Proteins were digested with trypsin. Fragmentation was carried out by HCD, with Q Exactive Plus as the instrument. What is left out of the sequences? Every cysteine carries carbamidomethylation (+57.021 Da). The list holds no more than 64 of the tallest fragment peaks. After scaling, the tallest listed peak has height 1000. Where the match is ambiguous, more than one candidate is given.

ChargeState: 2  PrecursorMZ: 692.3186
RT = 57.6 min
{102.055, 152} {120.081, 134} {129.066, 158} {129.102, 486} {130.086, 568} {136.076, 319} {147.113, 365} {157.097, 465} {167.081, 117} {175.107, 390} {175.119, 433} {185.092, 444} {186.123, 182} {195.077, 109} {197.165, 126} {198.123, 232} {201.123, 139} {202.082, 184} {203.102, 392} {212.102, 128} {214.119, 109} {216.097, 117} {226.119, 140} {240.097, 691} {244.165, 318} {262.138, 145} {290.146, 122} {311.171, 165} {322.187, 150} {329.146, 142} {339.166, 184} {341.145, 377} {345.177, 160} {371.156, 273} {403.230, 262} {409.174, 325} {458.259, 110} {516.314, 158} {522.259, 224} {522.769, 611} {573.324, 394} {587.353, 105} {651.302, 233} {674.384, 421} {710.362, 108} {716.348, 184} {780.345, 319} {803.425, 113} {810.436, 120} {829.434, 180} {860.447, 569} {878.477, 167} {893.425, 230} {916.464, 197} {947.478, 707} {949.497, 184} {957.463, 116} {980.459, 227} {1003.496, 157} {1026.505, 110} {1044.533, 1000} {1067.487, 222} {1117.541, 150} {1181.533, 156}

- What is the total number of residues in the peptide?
  It contains 12 residues.

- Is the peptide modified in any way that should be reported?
  Modified: yes (oxidation on M10).

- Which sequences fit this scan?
  TTNSSLEEIM[Oxidation]DK (0.99)

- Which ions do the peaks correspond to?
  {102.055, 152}[imm. E] {120.081, 134}[n/a] {129.066, 158}[n/a] {129.102, 486}[y1-H2O] {130.086, 568}[y1-NH3] {136.076, 319}[n/a] {147.113, 365}[y1] {157.097, 465}[n/a] {167.081, 117}[n/a] {175.107, 390}[a2] {175.119, 433}[n/a] {185.092, 444}[b2-H2O] {186.123, 182}[n/a] {195.077, 109}[n/a] {197.165, 126}[n/a] {198.123, 232}[n/a] {201.123, 139}[n/a] {202.082, 184}[n/a] {203.102, 392}[b2] {212.102, 128}[n/a] {214.119, 109}[n/a] {216.097, 117}[n/a] {226.119, 140}[n/a] {240.097, 691}[n/a] {244.165, 318}[n/a] {262.138, 145}[y2] {290.146, 122}[n/a] {311.171, 165}[n/a] {322.187, 150}[n/a] {329.146, 142}[n/a] {339.166, 184}[n/a] {341.145, 377}[n/a] {345.177, 160}[y3-CH4SO] {371.156, 273}[n/a] {403.230, 262}[n/a] {409.174, 325}[y3] {458.259, 110}[y4-CH4SO] {516.314, 158}[n/a] {522.259, 224}[y4] {522.769, 611}[n/a] {573.324, 394}[n/a] {587.353, 105}[n/a] {651.302, 233}[y5] {674.384, 421}[n/a] {710.362, 108}[n/a] {716.348, 184}[y6-CH4SO] {780.345, 319}[y6] {803.425, 113}[n/a] {810.436, 120}[n/a] {829.434, 180}[y7-CH4SO] {860.447, 569}[n/a] {878.477, 167}[n/a] {893.425, 230}[y7] {916.464, 197}[y8-CH4SO] {947.478, 707}[n/a] {949.497, 184}[n/a] {957.463, 116}[n/a] {980.459, 227}[y8] {1003.496, 157}[y9-CH4SO] {1026.505, 110}[n/a] {1044.533, 1000}[n/a] {1067.487, 222}[y9] {1117.541, 150}[y10-CH4SO] {1181.533, 156}[y10]

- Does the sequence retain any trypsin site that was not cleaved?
  There are none.

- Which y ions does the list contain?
  y1, y2, y3, y4, y5, y6, y7, y8, y9 and y10.